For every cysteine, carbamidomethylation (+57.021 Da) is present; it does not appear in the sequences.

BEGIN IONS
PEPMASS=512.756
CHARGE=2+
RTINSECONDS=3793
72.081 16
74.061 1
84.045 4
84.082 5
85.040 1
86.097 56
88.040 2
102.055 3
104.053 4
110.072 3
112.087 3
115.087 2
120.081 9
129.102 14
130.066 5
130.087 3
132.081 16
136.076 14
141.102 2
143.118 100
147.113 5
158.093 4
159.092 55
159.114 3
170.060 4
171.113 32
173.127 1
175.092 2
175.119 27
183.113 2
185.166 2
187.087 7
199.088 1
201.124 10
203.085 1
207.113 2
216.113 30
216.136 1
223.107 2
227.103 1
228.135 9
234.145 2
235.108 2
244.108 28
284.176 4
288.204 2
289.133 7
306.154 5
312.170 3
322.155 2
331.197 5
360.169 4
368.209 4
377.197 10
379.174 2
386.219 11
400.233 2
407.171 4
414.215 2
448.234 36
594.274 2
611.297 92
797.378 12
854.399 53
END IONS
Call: GLGWYAAMR
Est. probability: 99%
Also possible: none found
Mods: none
Calculated monoisotopic mass: 1023.4960 Da
Explained intensity: 79%
Order not shown by the fragments: G1-L2, A7-M8
Fragment assignments: 86.097 is imm L/I, 104.053 is imm M, 112.087 is imm R-NH3, 136.076 is imm Y, 143.118 is a2, 158.093 is y1-NH3, 159.092 is imm W, 171.113 is b2, 175.092 is internal AM-CO, 175.119 is y1, 203.085 is internal AM, 207.113 is internal YA-CO, 216.113 is internal GW-CO, 228.135 is b3, 235.108 is internal YA, 244.108 is internal GW, 289.133 is y2-NH3, 360.169 is y3-NH3, 377.197 is y3, 386.219 is a4, 407.171 is internal GWY, 414.215 is b4, 448.234 is y4, 594.274 is y5-NH3, 611.297 is y5, 797.378 is y6, 854.399 is y7

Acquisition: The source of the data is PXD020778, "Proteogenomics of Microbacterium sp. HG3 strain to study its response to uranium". organism=Microbacterium sp. Sample details: strain: HG3. Digested with trypsin. Instrument = Q Exactive HF.